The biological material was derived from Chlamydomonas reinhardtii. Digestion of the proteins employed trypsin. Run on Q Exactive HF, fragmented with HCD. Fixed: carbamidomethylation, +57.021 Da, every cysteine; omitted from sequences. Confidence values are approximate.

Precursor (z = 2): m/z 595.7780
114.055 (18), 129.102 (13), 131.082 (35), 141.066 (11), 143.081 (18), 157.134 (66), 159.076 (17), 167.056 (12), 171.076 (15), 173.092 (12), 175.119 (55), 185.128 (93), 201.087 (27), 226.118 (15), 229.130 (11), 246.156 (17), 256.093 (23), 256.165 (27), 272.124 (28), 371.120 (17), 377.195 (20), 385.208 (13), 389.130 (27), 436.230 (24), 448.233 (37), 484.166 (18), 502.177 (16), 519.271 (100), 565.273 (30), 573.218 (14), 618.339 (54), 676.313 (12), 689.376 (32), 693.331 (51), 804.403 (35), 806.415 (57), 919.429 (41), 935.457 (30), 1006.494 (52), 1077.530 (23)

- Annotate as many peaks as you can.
  175.12 (y1 +R), 246.16 (y2 +A), 377.20 (y3 +M), 448.23 (y4 +A), 519.27 (y5 +A), 618.34 (y6 +V), 689.38 (y7 +A), 804.40 (y8 +D), 919.43 (y9 +D), 114.06 (b1 +(+42.01)-A), 171.08 (b2 +G), 272.12 (b3 +T), 502.18 (b5 +DD), 573.22 (b6 +A), 229.13 (y2-NH3), 484.17 (b5-H2O), 143.08 (a2), 131.08 (internal GT-CO), 141.07 (internal GT-H2O), 159.08 (internal GT), 389.13 (internal GTDD)

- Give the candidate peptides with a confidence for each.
  (+42.01)-AGTDDAVAAMAR [99%]
Likely co-fragmented peptide: LAAELQEFNR [z=2] - 185.13 (b2), 256.17 (b3), 385.21 (b4), 436.23 (y3), 565.27 (y4), 693.33 (y5), 806.42 (y6), 935.46 (y7), 1006.49 (y8), 1077.53 (y9)